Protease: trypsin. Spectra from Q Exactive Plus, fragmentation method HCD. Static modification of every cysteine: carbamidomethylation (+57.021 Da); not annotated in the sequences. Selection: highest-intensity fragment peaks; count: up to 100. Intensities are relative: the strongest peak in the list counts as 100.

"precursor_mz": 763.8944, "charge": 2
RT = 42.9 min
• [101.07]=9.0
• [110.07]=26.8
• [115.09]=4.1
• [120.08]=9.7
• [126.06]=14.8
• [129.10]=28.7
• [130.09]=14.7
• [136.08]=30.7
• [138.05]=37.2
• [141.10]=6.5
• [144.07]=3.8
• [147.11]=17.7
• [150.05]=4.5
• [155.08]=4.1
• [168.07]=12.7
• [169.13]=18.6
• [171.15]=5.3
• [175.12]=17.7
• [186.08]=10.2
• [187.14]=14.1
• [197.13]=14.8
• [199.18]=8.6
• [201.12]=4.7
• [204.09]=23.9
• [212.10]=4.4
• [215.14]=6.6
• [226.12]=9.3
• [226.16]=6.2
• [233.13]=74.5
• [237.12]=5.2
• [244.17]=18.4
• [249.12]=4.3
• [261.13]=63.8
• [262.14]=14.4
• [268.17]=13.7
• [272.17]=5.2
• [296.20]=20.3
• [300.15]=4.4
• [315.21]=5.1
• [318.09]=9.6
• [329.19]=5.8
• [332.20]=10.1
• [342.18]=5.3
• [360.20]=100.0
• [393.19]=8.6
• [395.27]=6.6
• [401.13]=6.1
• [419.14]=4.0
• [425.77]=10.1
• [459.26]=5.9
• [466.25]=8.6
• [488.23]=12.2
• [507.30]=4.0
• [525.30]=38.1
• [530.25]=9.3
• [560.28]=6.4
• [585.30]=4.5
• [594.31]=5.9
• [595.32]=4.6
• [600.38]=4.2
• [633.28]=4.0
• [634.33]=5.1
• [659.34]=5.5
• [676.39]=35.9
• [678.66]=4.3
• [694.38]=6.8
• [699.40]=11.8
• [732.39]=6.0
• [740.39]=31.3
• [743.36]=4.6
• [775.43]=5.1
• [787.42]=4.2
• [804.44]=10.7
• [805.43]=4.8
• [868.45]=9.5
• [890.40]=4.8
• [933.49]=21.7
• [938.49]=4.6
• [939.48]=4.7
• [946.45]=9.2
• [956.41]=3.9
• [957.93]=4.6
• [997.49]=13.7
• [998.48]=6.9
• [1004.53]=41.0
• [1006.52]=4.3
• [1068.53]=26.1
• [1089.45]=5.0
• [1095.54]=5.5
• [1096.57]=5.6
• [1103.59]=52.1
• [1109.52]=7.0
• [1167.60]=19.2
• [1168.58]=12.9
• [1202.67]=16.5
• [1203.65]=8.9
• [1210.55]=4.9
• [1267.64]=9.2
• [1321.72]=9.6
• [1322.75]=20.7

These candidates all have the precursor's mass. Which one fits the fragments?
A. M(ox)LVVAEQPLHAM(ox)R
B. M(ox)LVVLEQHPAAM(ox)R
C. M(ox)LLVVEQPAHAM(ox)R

Answer: A
The b and y ion matches total 12 for A, 7 for B and 4 for C.

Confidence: 99%
Fragment assignments:
* 101.07 = immonium Q
* 110.07 = immonium H
* 175.12 = y1
* 197.13 = b2-CH4SO
* 233.13 = a2
* 261.13 = b2
* 296.20 = b3-CH4SO
* 300.15 = VAE internal
* 329.19 = y3-CH4SO
* 332.20 = a3
* 342.18 = b3-H2O
* 360.20 = b3
* 393.19 = y3
* 395.27 = b4-CH4SO
* 459.26 = b4
* 466.25 = y4-CH4SO
* 530.25 = y4
* 659.34 = b6
* 676.39 = y6-CH4SO
* 740.39 = y6
* 868.45 = y7
* 933.49 = y8-CH4SO
* 997.49 = y8
* 1004.53 = y9-CH4SO
* 1068.53 = y9
* 1103.59 = y10-CH4SO
* 1167.60 = y10